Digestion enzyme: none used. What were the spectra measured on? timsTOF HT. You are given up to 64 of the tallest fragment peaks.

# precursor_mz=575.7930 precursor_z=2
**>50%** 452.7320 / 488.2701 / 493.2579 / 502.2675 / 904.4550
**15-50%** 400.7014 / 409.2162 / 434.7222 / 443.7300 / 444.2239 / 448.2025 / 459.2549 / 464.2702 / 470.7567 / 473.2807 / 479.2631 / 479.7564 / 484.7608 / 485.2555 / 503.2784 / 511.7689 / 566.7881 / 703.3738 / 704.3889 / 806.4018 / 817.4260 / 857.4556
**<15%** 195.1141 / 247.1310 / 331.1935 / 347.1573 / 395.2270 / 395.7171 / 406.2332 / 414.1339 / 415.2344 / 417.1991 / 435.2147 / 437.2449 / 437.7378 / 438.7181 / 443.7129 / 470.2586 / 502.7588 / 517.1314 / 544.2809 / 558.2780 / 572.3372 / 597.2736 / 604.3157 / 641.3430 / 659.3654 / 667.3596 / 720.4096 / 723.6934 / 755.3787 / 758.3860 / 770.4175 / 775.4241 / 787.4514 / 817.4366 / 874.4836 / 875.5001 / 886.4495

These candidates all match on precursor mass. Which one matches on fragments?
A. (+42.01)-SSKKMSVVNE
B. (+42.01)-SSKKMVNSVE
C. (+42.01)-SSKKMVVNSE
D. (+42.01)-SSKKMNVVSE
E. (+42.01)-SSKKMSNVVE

The answer is B. The b and y ion matches total 5 for A, 11 for B, 6 for C, 6 for D and 7 for E.

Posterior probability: 99%
Peaks accounted for:
247.1310: y2
400.7014: b7-17(2+)
409.2162: b7(2+)
443.7300: b8-18(2+)
444.2239: b8-17(2+)
448.2025: y4
452.7320: b8(2+)
473.2807: b4
493.2579: b9-18(2+)
502.2675: b9(2+)
502.7588: y9-17(2+)
566.7881: precursor-18(2+)
604.3157: b5
703.3738: b6
806.4018: y7
817.4260: b7
886.4495: b8-18
904.4550: b8